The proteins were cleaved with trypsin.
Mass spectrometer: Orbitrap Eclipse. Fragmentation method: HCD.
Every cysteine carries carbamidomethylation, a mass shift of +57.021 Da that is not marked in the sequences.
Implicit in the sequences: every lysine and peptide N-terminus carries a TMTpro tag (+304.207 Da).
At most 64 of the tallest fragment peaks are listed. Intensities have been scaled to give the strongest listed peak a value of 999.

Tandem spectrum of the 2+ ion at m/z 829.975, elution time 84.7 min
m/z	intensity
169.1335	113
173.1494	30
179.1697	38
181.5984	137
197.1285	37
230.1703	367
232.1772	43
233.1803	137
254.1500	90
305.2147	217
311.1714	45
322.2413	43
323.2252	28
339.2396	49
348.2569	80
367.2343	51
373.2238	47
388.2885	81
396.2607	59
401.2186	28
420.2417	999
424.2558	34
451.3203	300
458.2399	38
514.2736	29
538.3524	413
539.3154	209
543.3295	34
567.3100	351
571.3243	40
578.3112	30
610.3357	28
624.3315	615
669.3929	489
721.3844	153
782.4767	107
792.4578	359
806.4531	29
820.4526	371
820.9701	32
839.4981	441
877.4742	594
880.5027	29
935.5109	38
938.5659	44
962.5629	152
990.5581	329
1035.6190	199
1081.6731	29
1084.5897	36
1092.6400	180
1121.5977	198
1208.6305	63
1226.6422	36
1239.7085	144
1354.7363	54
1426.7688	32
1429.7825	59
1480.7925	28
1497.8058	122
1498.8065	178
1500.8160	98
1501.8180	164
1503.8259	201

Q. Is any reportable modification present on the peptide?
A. No, none to report.

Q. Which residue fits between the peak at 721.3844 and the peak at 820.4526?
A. A difference of 99.0682 is observed; it matches valine (V), residue mass 99.0684.

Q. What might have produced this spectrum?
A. DFGPVGIMSK [confident]

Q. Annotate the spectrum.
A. int. PV-CO (169.1335) | int. PV (197.1285) | int. GPV (254.1500) | intact tag (305.2147) | int. GPVG (311.1714) | int. PVGI (367.2343) | int. FGPV (401.2186) | b1 (420.2417) | y1 (451.3203) | y2 (538.3524) | a2 (539.3154) | b2 (567.3100) | b3 (624.3315) | y3 (669.3929) | b4 (721.3844) | y4 (782.4767) | a5 (792.4578) | b5 (820.4526) | prec-H2O^2 (820.9701) | y5 (839.4981) | b6 (877.4742) | y6 (938.5659) | a7 (962.5629) | b7 (990.5581) | y7 (1035.6190) | y8 (1092.6400) | b8 (1121.5977) | b9 (1208.6305) | y9 (1239.7085)